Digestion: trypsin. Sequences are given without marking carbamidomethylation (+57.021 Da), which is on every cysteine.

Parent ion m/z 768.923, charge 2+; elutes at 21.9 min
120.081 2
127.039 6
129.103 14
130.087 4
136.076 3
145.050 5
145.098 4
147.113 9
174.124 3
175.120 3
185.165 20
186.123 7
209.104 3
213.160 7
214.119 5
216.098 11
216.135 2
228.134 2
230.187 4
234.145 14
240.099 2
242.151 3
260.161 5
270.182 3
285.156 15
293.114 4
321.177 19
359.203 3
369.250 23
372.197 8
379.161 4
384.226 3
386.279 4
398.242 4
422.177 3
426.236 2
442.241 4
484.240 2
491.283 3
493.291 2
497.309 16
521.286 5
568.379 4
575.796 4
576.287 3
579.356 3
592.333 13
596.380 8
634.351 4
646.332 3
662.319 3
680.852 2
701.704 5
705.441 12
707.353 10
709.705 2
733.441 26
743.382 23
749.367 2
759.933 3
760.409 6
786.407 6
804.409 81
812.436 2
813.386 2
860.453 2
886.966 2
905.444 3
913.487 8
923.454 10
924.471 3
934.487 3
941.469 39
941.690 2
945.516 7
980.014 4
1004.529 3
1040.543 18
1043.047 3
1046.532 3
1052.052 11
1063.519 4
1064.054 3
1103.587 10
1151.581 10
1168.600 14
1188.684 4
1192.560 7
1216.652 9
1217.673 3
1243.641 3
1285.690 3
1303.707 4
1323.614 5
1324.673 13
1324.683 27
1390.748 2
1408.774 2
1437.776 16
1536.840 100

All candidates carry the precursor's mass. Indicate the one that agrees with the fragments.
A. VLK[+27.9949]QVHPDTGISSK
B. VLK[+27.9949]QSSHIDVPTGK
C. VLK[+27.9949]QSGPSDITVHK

The answer is A. Matched b and y ions by option: 22 for A, 9 for B and 9 for C.

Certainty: good, 90%
Explained peaks:
147.113 y1 +K
234.145 y2 +S
321.177 y3 +S
491.283 y5 +GI
592.333 y6 +T
707.353 y7 +D
804.409 y8 +P
941.469 y9 +H
1040.543 y10 +V
1168.600 y11 +Q
1324.683 y12 +K[+27.9949]
1437.776 y13 +L
213.160 b2 +VL
369.250 b3 +K[+27.9949]
497.309 b4 +Q
596.380 b5 +V
733.441 b6 +H
945.516 b8 +PD
1103.587 b10 +TG
1216.652 b11 +I
1303.707 b12 +S
1390.748 b13 +S
129.103 y1-H2O
130.087 y1-NH3
216.135 y2-H2O
786.407 y8-H2O
923.454 y9-H2O
1151.581 y11-NH3
575.796 y11-H2O^2
576.287 y11-NH3^2
579.356 b5-NH3
1285.690 b12-H2O
185.165 a2
568.379 a5
705.441 a6
760.409 p-NH3^2
1536.840 p
228.134 int(QV)
270.182 int(LK[+27.9949])
285.156 int(K[+27.9949]Q)
384.226 int(K[+27.9949]QV)
398.242 int(LK[+27.9949]Q)
484.240 int(PDTGI)
521.286 int(K[+27.9949]QVH)